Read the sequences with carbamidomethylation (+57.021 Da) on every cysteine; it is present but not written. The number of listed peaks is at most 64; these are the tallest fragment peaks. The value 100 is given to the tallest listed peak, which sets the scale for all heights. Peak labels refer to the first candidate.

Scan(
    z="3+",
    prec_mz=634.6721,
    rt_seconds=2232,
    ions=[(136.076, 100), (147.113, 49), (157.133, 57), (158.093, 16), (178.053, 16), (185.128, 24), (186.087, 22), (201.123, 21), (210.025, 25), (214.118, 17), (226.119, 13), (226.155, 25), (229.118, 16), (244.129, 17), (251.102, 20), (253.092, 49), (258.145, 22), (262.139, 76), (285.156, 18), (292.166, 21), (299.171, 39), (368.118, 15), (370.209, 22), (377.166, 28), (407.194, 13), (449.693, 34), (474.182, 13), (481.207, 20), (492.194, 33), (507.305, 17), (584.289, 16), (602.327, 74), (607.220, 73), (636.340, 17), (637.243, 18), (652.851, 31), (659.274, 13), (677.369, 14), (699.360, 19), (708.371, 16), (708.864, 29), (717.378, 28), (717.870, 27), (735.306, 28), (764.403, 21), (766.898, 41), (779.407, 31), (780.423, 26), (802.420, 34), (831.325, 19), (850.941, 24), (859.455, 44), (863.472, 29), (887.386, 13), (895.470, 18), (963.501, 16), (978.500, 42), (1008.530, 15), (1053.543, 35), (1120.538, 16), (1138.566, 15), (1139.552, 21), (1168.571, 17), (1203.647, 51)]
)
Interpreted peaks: 157.133: a2; 158.093: y1-NH3; 185.128: b2; 285.156: internal NAV; 299.171: b3; 370.209: b4; 507.305: y4; 602.327: y10++; 636.340: y5; 652.851: y11++; 699.360: b7; 708.371: y12-H2O++; 708.864: y12-NH3++; 717.378: y12++; 764.403: y6; 766.898: y13++; 802.420: y14++; 850.941: y15-NH3++; 859.455: y15++; 863.472: y7; 978.500: y8; 1203.647: y10
Proposed sequence: ALNAVETPKDVQEKFGR
Conf.: very high
Next best: nothing close
Mods: none
Formula: C83H136N24O27
Monoisotopic mass: 1901.0007 Da
Precursor error: -3.3 ppm
Bond coverage: 11 of 16
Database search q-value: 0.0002
Measured neutral mass: 1900.994 Da
Order not fixed by the main ion series: A1-L2, P8-K9, K14-R17

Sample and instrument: organism=Arabidopsis thaliana. The digest was prepared with trypsin. MS2 spectra: HCD, acquired on Q Exactive.